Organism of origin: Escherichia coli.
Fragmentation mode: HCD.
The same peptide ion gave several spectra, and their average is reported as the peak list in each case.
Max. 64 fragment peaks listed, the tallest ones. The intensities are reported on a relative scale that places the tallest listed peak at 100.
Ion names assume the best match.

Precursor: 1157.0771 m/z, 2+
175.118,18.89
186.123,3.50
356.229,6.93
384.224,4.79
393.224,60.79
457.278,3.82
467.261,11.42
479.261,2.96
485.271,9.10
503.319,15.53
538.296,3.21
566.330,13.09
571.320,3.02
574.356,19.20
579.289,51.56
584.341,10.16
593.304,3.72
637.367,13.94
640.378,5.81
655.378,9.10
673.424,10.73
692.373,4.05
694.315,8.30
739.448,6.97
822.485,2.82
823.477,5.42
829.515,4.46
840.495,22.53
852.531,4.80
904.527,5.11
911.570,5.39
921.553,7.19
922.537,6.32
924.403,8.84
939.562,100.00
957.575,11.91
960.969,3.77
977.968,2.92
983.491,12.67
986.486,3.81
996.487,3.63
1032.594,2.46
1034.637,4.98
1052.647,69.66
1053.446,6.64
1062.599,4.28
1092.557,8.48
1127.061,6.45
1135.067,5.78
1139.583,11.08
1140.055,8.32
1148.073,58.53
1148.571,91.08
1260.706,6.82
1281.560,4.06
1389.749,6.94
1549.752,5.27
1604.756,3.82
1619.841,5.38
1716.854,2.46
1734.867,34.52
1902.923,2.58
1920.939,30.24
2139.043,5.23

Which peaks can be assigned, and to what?
175.12 -> y1+ +R | 393.22 -> y3+ +AF | 579.29 -> y5+ +AD | 694.32 -> y6+ +D | 924.40 -> y8+ +TE | 1053.45 -> y9+ +E | 1281.56 -> y11+ +VE | 986.49 -> y17++ | 1092.56 -> y19++ +LV | 479.26 -> b4+ | 593.30 -> b5+ +N | 692.37 -> b6+ +V | 1032.59 -> b9+ +ALR | 566.33 -> b10++ +V | 1260.71 -> b11+ +E | 1389.75 -> b12+ +E | 1619.84 -> b14+ +TE | 1734.87 -> b15+ +D | 1920.94 -> b17+ +AD | 960.97 -> b17++ | 996.49 -> b18++ +A | 2139.04 -> b19+ +F | 1604.76 -> y14-NH3+ | 977.97 -> y17-NH3++ | 1716.85 -> b15-H2O+ | 1902.92 -> b17-H2O+ | 1148.07 -> precursor-H2O++ | 1148.57 -> precursor-NH3++

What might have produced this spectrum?
  ELVHNVALRVEETEDADAFR (confidence 0.99)

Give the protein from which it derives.
Large ribosomal subunit assembly factor BipA (bipA, P0DTT0), residues 338 to 357.

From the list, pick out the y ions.
y1, y3, y5, y6, y8, y9, y11, y17 and y19.

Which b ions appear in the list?
b4, b5, b6, b9, b10, b11, b12, b14, b15, b17, b18 and b19.